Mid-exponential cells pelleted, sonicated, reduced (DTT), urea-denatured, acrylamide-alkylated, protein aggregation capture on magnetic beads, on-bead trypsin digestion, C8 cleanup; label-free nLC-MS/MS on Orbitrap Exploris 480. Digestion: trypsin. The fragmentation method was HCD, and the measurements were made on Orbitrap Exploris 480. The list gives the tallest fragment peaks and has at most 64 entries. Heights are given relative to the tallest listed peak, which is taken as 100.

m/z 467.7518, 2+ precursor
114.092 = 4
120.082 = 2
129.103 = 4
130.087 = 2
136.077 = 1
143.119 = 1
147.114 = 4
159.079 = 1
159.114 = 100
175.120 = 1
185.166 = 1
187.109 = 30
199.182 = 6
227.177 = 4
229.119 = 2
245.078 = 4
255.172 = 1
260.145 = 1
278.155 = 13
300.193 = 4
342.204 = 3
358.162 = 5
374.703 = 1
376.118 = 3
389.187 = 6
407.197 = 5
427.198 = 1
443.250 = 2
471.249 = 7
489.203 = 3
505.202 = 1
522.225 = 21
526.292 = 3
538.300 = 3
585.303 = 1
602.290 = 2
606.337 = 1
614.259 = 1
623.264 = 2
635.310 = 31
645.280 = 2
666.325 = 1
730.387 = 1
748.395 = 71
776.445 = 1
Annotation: y1 (147.114); y2 (278.155); y3 (407.197); y4 (522.225); y5 (635.310); y6 (748.395); y6++ (374.703); b2 (187.109); b3 (300.193); y1-H2O (129.103); y1-NH3 (130.087); y2-H2O (260.145); y3-H2O (389.187); y4-NH3 (505.202); y6-H2O (730.387); a2 (159.114); internal-LL-CO (199.182); internal-LL (227.177); internal-LD (229.119); internal-DE (245.078); internal-LLD (342.204); internal-LDE (358.162); internal-DEM (376.118); internal-LLDE (471.249); internal-LDEM (489.203)
Best match: SVLLDEMK (99%)
Chemical formula: C40H71N9O14S
Calculated monoisotopic mass: 933.4841 Da
Precursor error: +5.3 ppm
Matched intensity: 91%
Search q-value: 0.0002
Protein match: TolC family protein (C3Y92_01715, A0A4P6HH02)
Position in protein: 317-324
Neutral mass: 933.489 Da
Order not shown by the fragments: S1-V2